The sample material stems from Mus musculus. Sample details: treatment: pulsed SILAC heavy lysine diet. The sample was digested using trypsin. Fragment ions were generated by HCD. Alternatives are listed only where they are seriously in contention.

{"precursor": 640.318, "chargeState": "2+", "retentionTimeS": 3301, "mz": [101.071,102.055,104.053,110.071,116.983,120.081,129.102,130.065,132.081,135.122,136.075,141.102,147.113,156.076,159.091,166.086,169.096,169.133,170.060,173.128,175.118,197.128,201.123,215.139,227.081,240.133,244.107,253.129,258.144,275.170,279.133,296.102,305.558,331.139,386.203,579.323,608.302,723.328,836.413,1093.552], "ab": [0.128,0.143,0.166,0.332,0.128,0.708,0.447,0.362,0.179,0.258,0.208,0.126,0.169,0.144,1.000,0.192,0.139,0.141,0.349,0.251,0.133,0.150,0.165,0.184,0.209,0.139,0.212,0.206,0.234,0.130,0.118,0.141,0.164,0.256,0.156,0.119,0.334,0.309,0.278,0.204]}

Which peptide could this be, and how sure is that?
WGSLLDGFEQK
Probability: 99%

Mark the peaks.
147.113 y(1) | 275.170 y(2) | 608.302 y(5) | 723.328 y(6) | 836.413 y(7) | 1093.552 y(10) | 244.107 b(2) | 331.139 b(3) | 129.102 y(1)-H2O | 258.144 y(2)-NH3 | 386.203 y(3)-H2O | 173.128 internal-SL-CO | 201.123 internal-SL | 101.071 imm(Q) | 102.055 imm(E) | 120.081 imm(F) | 159.091 imm(W)

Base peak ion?
The ion at m/z 159.091 is imm(W), corresponding to the immonium ion of tryptophan.

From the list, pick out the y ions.
y1, y2, y5, y6, y7 and y10.

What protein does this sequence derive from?
EMILIN-3 (Emilin3, P59900), residues 305 to 315.

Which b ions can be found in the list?
b2 and b3.